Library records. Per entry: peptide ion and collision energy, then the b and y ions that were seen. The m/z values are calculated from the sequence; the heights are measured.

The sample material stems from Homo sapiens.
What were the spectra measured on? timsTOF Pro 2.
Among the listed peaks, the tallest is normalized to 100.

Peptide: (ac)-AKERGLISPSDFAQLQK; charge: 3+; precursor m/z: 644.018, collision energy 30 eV
242.150 29 b2
405.745 47 b7^2
449.261 58 b8^2
497.788 26 b9^2
516.314 16 y4
517.269 100 y9^2
527.294 15 b4
541.304 27 b10^2
560.785 61 y10^2
584.315 12 b5
587.351 31 y5
598.817 27 b11^2
672.351 3 b12^2
697.399 12 b6
707.870 28 b13^2
734.420 6 y6
771.899 45 b14^2
810.483 34 b7
844.952 20 y15^2
849.446 21 y7
892.471 23 b16^2
897.515 49 b8
908.999 17 y16^2
936.479 33 y8
1033.531 26 y9
1120.563 29 y10
1196.627 16 b11

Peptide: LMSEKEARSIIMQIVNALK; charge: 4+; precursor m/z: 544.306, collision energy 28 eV
245.132 61 b2
260.197 64 y2
445.277 40 y4
544.345 30 y5
573.303 69 b10^2
629.845 72 b11^2
657.429 100 y6
695.365 45 b12^2
728.937 51 y13^2
759.394 51 b13^2
785.488 47 y7
815.936 40 b14^2
916.528 22 y8
1014.553 46 b18^2
1145.598 33 b10

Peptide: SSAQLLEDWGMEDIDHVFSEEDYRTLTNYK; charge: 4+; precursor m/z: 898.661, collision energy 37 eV
263.137 40 y4^2
374.167 100 b4
487.251 26 b5
529.785 63 y8^2
600.335 71 b6
729.378 50 b7
833.391 58 y13^2
844.405 45 b8
895.500 14 y7
1030.484 19 b9
1037.465 47 b18^2
1058.563 23 y8
1123.024 34 y18^2
1187.545 38 y19^2
1281.576 19 y21^2
1462.615 15 b13

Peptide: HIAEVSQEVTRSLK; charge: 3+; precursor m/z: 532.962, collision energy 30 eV
251.150 35 b2
319.169 22 b6^2
322.187 12 b3
347.229 7 y3
352.227 22 y6^2
416.748 15 y7^2
447.719 15 b8^2
451.230 55 b4
480.777 10 y8^2
497.254 17 b9^2
503.330 20 y4
524.293 12 y9^2
550.298 51 b5
573.828 22 y10^2
604.378 63 y5
625.828 24 b11^2
637.330 30 b6
638.349 18 y11^2
669.344 13 b12^2
673.867 100 y12^2
703.446 23 y6
725.886 10 b13^2
730.409 45 y13^2
765.389 9 b7
832.489 60 y7
894.432 17 b8
960.547 9 y8
1047.579 12 y9
1146.648 5 y10

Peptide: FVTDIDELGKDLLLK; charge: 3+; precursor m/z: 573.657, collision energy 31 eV
247.144 15 b2
260.197 20 y2
393.758 21 y7^2
486.365 16 y4
514.821 19 y9^2
572.335 17 y10^2
601.392 8 y5
628.877 31 y11^2
686.390 25 y12^2
729.487 21 y6
736.914 100 y13^2
786.448 22 y14^2
786.508 42 y7
786.930 21 b14^2
820.372 13 b7
899.592 6 y8
990.478 14 b9
1028.635 11 y9
1143.662 26 y10
1233.600 6 b11
1256.746 2 y11
1346.684 4 b12
1371.773 11 y12

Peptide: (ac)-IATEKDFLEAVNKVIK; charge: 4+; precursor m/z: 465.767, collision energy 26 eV
244.184 100 y4^2
359.265 50 y3
386.258 72 y7^2
450.779 90 y8^2
487.360 53 y4
507.321 51 y9^2
601.403 90 y5
638.369 88 y11^2
700.472 35 y6
702.417 45 y12^2
751.398 23 b13^2
766.938 44 y13^2
771.509 57 y7
817.462 57 y14^2
900.551 23 y8
1160.704 31 y10
1275.731 71 y11

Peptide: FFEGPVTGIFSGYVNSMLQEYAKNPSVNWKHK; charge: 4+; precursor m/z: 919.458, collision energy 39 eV
284.172 35 y2
295.144 100 b2
424.187 54 b3
481.208 24 b4
598.346 41 y4
619.344 64 y10^2
677.329 13 b6
736.394 34 y12^2
835.398 51 b8
921.487 31 y15^2
948.483 22 b9
987.007 48 y16^2
1030.523 22 y17^2
1087.544 39 y18^2
1095.551 17 b10
1137.078 40 y19^2
1237.680 15 y10
1239.604 31 b12
1247.121 33 y21^2
1290.637 9 y22^2
1340.641 57 b24^2
1364.171 14 y23^2
1402.668 9 b13

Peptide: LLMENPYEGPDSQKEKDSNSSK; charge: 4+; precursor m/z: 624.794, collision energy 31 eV
435.220 100 y4
522.252 55 y5
575.789 62 y10^2
601.301 26 b5
619.305 80 y11^2
676.818 40 y12^2
698.354 62 b6
725.344 58 y13^2
753.855 45 y14^2
818.376 75 y15^2
894.416 48 y8
899.908 40 y16^2
948.435 32 y17^2
1005.456 64 y18^2
1047.482 38 b9
1069.977 43 y19^2

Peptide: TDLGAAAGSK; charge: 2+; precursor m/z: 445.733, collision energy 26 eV
291.166 28 y3
362.203 17 y4
433.241 16 y5
504.278 36 y6
561.299 100 y7
674.383 18 y8
789.410 16 y9

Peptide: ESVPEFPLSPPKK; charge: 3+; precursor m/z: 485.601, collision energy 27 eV
372.261 22 y3
383.745 75 y7^2
413.203 25 b4
457.279 56 y8^2
469.313 100 y4
556.345 23 y5
570.327 48 y10^2
619.861 6 y11^2
669.429 27 y6
689.314 43 b6
766.482 61 y7
913.551 49 y8
1042.593 21 y9
1139.646 32 y10